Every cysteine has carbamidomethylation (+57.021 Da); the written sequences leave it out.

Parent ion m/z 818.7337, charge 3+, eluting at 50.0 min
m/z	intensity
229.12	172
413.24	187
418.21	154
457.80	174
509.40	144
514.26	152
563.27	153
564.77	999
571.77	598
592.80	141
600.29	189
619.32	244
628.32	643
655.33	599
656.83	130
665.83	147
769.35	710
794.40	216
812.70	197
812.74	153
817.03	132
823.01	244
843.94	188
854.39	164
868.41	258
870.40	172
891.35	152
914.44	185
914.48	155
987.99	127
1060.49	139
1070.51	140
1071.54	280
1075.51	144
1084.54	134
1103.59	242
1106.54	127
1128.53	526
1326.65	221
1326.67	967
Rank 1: TAAAQEGRELDLAPYVSTYGADR
Certainty: 90%
PTMs: none | Elemental formula: C105H164N30O38 | Theoretical neutral mass: 2453.1823 Da | Precursor error: -1.2 ppm | Explained intensity: 63% | Measured neutral mass: 2453.179 Da
Peaks accounted for:
* 418.21 = y4
* 769.35 = y7 +STY
* 868.41 = y8 +V
* 1128.53 = y10 +PY
* 564.77 = y10²⁺
* 600.29 = y11²⁺ +A
* 656.83 = y12²⁺ +L
* 1070.51 = y19²⁺
* 914.44 = b9
* 514.26 = b10²⁺ +L
* 571.77 = b11²⁺ +D
* 628.32 = b12²⁺ +L
* 1326.67 = b13 +A
* 563.27 = b11-NH3²⁺
* 619.32 = b12-H2O²⁺
* 655.33 = b13-NH3²⁺
* 812.74 = parent-H2O³⁺

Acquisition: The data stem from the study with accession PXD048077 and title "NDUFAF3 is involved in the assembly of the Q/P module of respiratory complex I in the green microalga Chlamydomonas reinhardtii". The sample under study is from Chlamydomonas reinhardtii. Sample details: material: purified mitochondria; extract: immunoprecipitation eluate. The enzyme used for digestion was trypsin. What were the spectra measured on? Q Exactive.